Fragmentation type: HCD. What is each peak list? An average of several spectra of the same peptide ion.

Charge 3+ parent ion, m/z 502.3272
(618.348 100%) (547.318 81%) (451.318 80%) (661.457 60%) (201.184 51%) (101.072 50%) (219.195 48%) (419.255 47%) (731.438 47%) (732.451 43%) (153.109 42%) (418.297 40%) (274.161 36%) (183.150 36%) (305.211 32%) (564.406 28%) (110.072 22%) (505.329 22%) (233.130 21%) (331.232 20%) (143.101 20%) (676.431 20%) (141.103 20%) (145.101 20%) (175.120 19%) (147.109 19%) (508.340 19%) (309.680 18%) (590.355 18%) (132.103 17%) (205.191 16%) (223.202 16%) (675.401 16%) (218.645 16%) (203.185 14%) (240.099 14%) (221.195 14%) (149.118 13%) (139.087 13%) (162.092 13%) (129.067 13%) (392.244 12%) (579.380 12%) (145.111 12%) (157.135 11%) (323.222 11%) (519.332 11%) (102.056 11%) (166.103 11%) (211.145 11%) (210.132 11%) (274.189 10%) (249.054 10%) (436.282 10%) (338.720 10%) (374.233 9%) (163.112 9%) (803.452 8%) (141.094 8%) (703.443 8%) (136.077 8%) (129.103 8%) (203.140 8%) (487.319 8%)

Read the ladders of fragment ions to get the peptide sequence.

At charge 3+, a precursor m/z of 502.3272 gives a neutral mass of 1503.960 Da.

y-ion series, C-terminus onward, starting at 19.018 (water plus a proton):
y1 451.318: +432.300 = K(+304.21)
y2 564.406: +113.088 = L/I
y3 661.457: +97.051 = P
Delta mass, final y ion to intact peptide (MH+): 843.51 = unidentified residues

b ladder from the N-terminus, baseline proton = 1.007:
b1 419.255: +418.248 = N with the terminal +304.21
b2 547.318: +128.063 = Q
b3 618.348: +71.030 = A
b4 731.438: +113.090 = L/I

Given the precursor mass, the b ion at 731.438 and the y ion at 661.457 break bonds that are 113.08 apart: L/I

The peptide (+304.21)-NQAILPLK(+304.21) is the match, with a theoretical mass of 1503.960 Da. Telling L from I takes more than these masses.

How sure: secure
Assignments: 618.348 b3 | 547.318 b2 | 451.318 y1 | 661.457 y3 | 101.072 immonium Q | 419.255 b1 | 731.438 b4 | 732.451 b4 isotope | 305.211 intact tag | 564.406 y2 | 331.232 y3²⁺ | 590.355 a3 | 274.189 y2-NH3²⁺ | 703.443 a4